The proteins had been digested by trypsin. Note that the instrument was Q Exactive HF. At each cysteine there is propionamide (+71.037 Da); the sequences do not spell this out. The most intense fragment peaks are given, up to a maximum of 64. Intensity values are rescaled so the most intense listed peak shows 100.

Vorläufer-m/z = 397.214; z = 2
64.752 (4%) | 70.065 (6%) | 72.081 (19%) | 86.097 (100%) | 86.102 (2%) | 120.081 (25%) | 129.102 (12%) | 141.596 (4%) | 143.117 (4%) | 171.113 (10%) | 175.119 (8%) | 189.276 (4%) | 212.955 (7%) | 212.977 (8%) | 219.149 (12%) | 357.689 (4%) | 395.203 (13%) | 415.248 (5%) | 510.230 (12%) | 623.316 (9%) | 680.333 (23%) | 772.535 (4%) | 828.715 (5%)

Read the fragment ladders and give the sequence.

The precursor sits at m/z 397.214 with charge 2+, so the neutral mass is 792.413 Da.

Stepping through the y ions from the C-terminus, beginning from water plus a proton (19.018):
y1 175.119: +156.101 = R
y3 395.203: +220.084 = a gap that may be G + Y (this step gives no order)
y4 510.230: +115.027 = D
y5 623.316: +113.086 = L/I
y6 680.333: +57.017 = G
Delta mass, final y ion to intact peptide (MH+): 113.09 = L/I

Putting the steps together: LGLD[220.084]R. This is not a full sequence. L is written for L/I.

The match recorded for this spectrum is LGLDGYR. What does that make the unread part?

Gap 220.084 -> GY (220.085)
Its calculated mass is 792.413 Da, and the precursor gives 792.413.

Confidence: 99%
Peak labels:
- y1, 175.12
- y3, 395.20
- y4, 510.23
- y5, 623.32
- y6, 680.33
- b2, 171.11
- a2, 143.12
- immonium L/I, 86.10